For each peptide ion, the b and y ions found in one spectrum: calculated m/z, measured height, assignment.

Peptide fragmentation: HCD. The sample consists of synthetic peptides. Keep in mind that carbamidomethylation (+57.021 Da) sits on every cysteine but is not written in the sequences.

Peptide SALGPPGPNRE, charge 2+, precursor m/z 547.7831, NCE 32
159.076 120 b2
272.160 60 b3
329.182 60 b4
335.169 160 y6^2+
383.696 999 y7^2+
412.206 40 y8^2+
468.749 30 y9^2+
515.257 80 y4
572.279 160 y5
580.309 20 b7
669.331 719 y6
766.384 500 y7
823.406 599 y8
936.490 110 y9

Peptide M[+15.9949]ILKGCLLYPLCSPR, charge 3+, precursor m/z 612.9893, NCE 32
175.119 20 y1
261.127 60 b2
272.172 30 y2
359.204 40 y3
360.183 40 b6^2+
365.189 330 y6^2+
374.211 50 b3
416.725 60 b7^2+
446.721 70 y7^2+
473.267 20 b8^2+
519.234 190 y4
632.318 130 y5
719.358 80 b6
729.371 999 y6
832.442 180 b7
892.435 200 y7
945.526 120 b8
1005.519 20 y8
1108.589 20 b9

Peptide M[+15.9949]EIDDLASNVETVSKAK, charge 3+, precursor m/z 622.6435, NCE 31
147.113 110 y1
218.150 110 y2
277.085 340 b2
317.200 30 y6^2+
346.245 90 y3
381.721 30 y7^2+
390.169 280 b3
431.256 90 y8^2+
433.277 310 y4
488.277 80 y9^2+
505.196 60 b4
531.793 160 y10^2+
567.312 190 y11^2+
620.223 300 b5
623.854 100 y12^2+
633.393 599 y6
681.367 110 y13^2+
733.307 280 b6
738.881 390 y14^2+
762.436 999 y7
795.423 250 y15^2+
804.344 130 b7
859.944 40 y16^2+
861.504 270 y8
891.376 50 b8
975.547 150 y9
1005.419 80 b9
1062.579 290 y10
1133.616 140 y11